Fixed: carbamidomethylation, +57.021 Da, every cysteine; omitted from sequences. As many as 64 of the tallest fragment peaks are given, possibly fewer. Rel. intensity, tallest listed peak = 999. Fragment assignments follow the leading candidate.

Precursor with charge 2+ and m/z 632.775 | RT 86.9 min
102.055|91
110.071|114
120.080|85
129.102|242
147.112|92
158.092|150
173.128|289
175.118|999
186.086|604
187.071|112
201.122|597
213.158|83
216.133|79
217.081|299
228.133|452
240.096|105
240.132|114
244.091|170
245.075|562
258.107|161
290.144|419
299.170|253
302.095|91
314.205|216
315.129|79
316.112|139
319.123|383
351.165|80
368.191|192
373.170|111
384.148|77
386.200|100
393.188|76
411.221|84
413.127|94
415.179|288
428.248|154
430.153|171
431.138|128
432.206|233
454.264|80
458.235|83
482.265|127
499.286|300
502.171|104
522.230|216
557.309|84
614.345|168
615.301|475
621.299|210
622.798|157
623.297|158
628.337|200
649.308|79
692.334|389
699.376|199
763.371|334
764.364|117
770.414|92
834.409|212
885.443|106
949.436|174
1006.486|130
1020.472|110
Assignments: 175.118 -> y1; 245.075 -> b2; 692.334 -> y6; 763.371 -> y7; 217.081 -> a2; 522.230 -> y4; 834.409 -> y8; 621.299 -> y5; 628.337 -> y6-CH4SO; 699.376 -> y7-CH4SO; 949.436 -> y9; 258.107 -> int. ADA; 158.092 -> y1-NH3; 316.112 -> b3; 431.138 -> b4; 1020.472 -> y10; 885.443 -> y9-CH4SO; 502.171 -> b5; 413.127 -> b4-H2O; 770.414 -> y8-CH4SO; 102.055 -> Imm-E; 458.235 -> y4-CH4SO; 393.188 -> y3
Rank 1: DEADAAAVEAM[+15.9949]R (99%)
Molecular formula: C49H81N15O22S; Calculated mass: 1263.5401 Da; Bonds covered: 9 of 11; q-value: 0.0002; Stretches of unproven order: D1-E2, A10-M11

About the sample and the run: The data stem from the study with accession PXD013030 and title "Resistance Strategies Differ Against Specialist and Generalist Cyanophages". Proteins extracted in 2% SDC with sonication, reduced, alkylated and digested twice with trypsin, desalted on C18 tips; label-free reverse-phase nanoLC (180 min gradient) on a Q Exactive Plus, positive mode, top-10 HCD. Protease for the digest: trypsin. Spectra were acquired by HCD fragmentation.